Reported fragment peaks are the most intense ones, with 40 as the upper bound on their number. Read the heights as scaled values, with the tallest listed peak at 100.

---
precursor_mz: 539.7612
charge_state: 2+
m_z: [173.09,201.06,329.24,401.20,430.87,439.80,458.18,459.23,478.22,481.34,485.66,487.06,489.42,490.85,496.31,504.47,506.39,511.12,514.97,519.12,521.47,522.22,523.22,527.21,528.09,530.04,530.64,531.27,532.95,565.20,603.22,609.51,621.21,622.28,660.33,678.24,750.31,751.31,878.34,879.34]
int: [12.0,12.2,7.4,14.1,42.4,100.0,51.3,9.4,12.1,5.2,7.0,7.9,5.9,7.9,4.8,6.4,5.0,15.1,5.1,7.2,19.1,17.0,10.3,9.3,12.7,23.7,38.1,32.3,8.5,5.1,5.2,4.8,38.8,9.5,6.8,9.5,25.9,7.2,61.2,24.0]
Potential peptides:
* TVQEYGPER - 0.99
PTMs: none
Molecular formula: C46H71N13O17
Monoisotopic mass: 1077.5091 Da
Precursor error: -1.1 ppm
Share of listed intensity explained: 67%
Backbone bonds with an ion: 6 of 8
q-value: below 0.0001
Precursor neutral mass: 1077.508 Da
Order not shown by the fragments: P7-R9
Matched peaks: 173.09 [a2]; 201.06 [b2]; 329.24 [b3]; 401.20 [y3]; 430.87 [y7-H2O++]; 439.80 [y7++]; 458.18 [y4]; 459.23 [y4 M+1]; 489.42 [y8++]; 530.64 [prec-H2O++]; 621.21 [y5]; 622.28 [y5 M+1]; 660.33 [b6-H2O]; 678.24 [b6]; 750.31 [y6]; 751.31 [y6 M+1]; 878.34 [y7]; 879.34 [y7 M+1]

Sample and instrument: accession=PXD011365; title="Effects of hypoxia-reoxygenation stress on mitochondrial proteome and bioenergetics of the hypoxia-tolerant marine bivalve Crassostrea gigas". Sample from Magallana gigas. Sample conditions: material: gill mitochondria; extract: phosphoprotein-enriched mitochondrial proteins. The protease used was trypsin. Fragment m/z values are accurate only to about 0.5.